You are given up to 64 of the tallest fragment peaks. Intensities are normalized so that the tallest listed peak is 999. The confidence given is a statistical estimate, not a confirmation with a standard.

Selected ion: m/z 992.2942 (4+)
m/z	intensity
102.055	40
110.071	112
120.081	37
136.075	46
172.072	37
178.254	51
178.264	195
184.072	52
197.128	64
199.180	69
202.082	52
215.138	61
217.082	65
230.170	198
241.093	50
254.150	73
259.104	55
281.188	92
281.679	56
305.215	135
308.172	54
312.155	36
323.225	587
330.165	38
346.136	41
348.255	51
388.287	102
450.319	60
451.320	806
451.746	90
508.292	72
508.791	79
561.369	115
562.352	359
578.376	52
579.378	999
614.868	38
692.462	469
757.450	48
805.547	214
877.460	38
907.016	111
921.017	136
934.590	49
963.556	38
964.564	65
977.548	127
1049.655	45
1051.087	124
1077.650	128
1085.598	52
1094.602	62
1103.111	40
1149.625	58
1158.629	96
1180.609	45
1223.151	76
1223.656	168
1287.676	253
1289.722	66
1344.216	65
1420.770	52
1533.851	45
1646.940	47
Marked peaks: {"451.320": "y1 +K[+304.2071]", "579.378": "y2 +Q", "692.462": "y3 +I", "805.547": "y4 +L", "934.590": "y5 +E", "964.564": "b7", "1077.650": "b8 +I", "1289.722": "b10 +PD", "1420.770": "b11 +M", "1533.851": "b12 +I", "1646.940": "b13 +L", "921.017": "b15²⁺ +GH", "977.548": "b16²⁺ +L", "1051.087": "b17²⁺ +F", "1094.602": "b18²⁺ +S", "1158.629": "b19²⁺ +Q", "1223.151": "b20²⁺ +E", "1287.676": "b21²⁺ +E", "1344.216": "b22²⁺ +L", "561.369": "y2-H2O", "562.352": "y2-NH3", "281.679": "y2-NH3²⁺", "1085.598": "b18-H2O²⁺", "1149.625": "b19-H2O²⁺", "1049.655": "a8", "172.072": "internal GN", "184.072": "internal NS-H2O", "197.128": "internal LT-H2O", "202.082": "internal NS", "215.138": "internal LT", "217.082": "internal SE", "241.093": "internal SGN-H2O", "259.104": "internal SGN", "308.172": "internal LGH", "312.155": "internal ELS-H2O", "330.165": "internal ELS", "346.136": "internal SGNS", "102.055": "imm E", "110.071": "imm H", "120.081": "imm F", "305.215": "tag ion", "1223.656": "b20²⁺ isotope"}
Peptide call: [+304.2071]-LTGLTSSIPDMILGHLFSQEELSGNSELIQK[+304.2071] (confidence 99%)
Mods: a TMTpro tag on the N-terminus and a TMTpro tag on K31; Chemical formula: C163[13C]14H291N39[15N]4O56S; Monoisotopic mass: 3965.1317 Da; Mass error: +4.0 ppm; Cleavages seen: 19 of 30; Protein: Protein NDRG2 (Ndrg2, Q9QYG0); Neutral mass: 3965.148 Da

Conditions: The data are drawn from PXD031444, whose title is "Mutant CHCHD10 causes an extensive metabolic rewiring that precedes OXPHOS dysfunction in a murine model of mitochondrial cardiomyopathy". Sample source (organism): Mus musculus. Recorded for this sample: material: heart. The peptides come from proteins digested with trypsin. These are HCD spectra acquired on Orbitrap Fusion Lumos.